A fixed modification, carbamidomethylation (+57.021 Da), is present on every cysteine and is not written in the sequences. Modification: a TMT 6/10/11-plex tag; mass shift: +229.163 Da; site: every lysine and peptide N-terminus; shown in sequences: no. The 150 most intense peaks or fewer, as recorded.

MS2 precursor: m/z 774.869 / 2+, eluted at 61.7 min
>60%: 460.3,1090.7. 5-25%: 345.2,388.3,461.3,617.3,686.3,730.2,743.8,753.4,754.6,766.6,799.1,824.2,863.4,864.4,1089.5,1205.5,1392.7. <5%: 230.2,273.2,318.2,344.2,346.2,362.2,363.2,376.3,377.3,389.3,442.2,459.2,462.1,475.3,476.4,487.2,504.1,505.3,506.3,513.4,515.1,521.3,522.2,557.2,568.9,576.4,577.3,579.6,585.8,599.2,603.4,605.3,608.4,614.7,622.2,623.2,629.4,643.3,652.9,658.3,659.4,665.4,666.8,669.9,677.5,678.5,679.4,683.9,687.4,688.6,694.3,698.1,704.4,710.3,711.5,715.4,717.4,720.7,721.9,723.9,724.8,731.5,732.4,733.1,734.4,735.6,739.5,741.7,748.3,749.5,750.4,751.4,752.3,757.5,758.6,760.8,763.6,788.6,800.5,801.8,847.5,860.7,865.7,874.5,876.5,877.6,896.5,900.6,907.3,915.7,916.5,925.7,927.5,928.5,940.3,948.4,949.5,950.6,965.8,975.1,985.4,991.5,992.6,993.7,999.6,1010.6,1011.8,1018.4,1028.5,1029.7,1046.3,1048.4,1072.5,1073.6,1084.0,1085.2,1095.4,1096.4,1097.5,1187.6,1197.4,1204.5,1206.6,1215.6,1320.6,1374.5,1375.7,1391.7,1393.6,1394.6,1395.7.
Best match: DDPELQTWCR
Match confidence: high, 99%
Chemical formula: C63[13C]4H102N17[15N]O22S; Calculated mass: 1547.7241 Da; Share of listed intensity explained: 27%; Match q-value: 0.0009; Source protein: Polyunsaturated fatty acid lipoxygenase ALOX15 (ALOX15, P16050); Location: 491-500; Precursor neutral mass: 1547.723 Da; Residues whose order the peaks leave open: L5-Q6, W8-R10
Assigned peaks: b1 at 345.2, b2 at 460.3, b2 isotope at 461.3, b4 at 686.3, y6 at 863.4, b6 at 927.5, y7 at 992.6, y7 isotope at 993.7, b7 at 1028.5, y8-NH3 at 1072.5, y8 at 1089.5

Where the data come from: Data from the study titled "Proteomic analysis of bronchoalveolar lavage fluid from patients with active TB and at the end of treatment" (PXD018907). The sample originates from Homo sapiens. Conditions of this sample: material: bronchoalveolar lavage fluid supernatant; mixed groups: active TB pretreatment and end of treatment in one TMT set; extract: albumin and IgG depleted, C18 StageTip fractionated peptides; fraction: fraction 2. Cleavage enzyme: trypsin. Instrument: Orbitrap Fusion Lumos, CID. Expect fragment mass errors of up to 0.5 m/z.